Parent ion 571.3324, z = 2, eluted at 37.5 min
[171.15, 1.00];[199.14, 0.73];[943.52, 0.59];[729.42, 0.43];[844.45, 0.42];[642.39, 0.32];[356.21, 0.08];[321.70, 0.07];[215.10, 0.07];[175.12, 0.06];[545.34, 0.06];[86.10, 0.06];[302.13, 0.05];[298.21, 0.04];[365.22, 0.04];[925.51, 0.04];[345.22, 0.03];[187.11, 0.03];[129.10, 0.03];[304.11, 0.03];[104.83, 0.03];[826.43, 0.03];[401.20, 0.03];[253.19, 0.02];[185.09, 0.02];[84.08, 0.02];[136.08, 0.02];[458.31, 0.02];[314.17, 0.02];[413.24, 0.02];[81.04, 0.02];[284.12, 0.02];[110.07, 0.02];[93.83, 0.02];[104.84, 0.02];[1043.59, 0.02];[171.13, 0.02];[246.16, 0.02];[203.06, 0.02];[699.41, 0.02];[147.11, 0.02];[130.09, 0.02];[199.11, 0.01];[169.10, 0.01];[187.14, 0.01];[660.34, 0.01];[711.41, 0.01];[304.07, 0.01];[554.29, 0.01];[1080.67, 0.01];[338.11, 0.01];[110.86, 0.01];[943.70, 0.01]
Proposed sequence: VVVDSPSIVAR [99%]
Mods: none
Elemental formula: C50H88N14O16
Theoretical neutral mass: 1140.6503 Da
Precursor error: -0.0 ppm
Share of listed intensity explained: 91%
Bond coverage: 9 of 10
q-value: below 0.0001
Precursor neutral mass: 1140.650 Da
Order taken from the database: none
Ion assignments:
[171.15, 1.00] [a2+];[199.14, 0.73] [b2+];[943.52, 0.59] [y9+];[729.42, 0.43] [y7+];[844.45, 0.42] [y8+];[642.39, 0.32] [y6+];[356.21, 0.08] [y7-H2O++];[321.70, 0.07] [y6++];[215.10, 0.07] [int. VD];[175.12, 0.06] [y1+];[545.34, 0.06] [y5+];[86.10, 0.06] [imm(L/I)];[302.13, 0.05] [int. VDS];[298.21, 0.04] [b3+];[365.22, 0.04] [y7++];[925.51, 0.04] [y9-H2O+];[345.22, 0.03] [y3+];[187.11, 0.03] [int. VD-CO];[129.10, 0.03] [n/a];[304.11, 0.03] [n/a];[104.83, 0.03] [n/a];[826.43, 0.03] [y8-H2O+];[401.20, 0.03] [int. VVDS];[253.19, 0.02] [n/a];[185.09, 0.02] [int. SP];[84.08, 0.02] [n/a];[136.08, 0.02] [n/a];[458.31, 0.02] [y4+];[314.17, 0.02] [int. VVD];[413.24, 0.02] [b4+];[81.04, 0.02] [n/a];[284.12, 0.02] [int. VDS-H2O];[110.07, 0.02] [n/a];[93.83, 0.02] [n/a];[104.84, 0.02] [n/a];[1043.59, 0.02] [n/a];[171.13, 0.02] [n/a];[246.16, 0.02] [y2+];[203.06, 0.02] [int. DS];[699.41, 0.02] [n/a];[147.11, 0.02] [n/a];[130.09, 0.02] [n/a];[199.11, 0.01] [n/a];[169.10, 0.01] [n/a];[187.14, 0.01] [n/a];[660.34, 0.01] [n/a];[711.41, 0.01] [y7-H2O+];[304.07, 0.01] [n/a];[554.29, 0.01] [n/a];[1080.67, 0.01] [n/a];[338.11, 0.01] [n/a];[110.86, 0.01] [n/a];[943.70, 0.01] [n/a]

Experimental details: Sample organism: Maribacter sp. MAR_2009_72. Protease for the digest: trypsin. MS instrument: Q Exactive HF | fragmentation: HCD.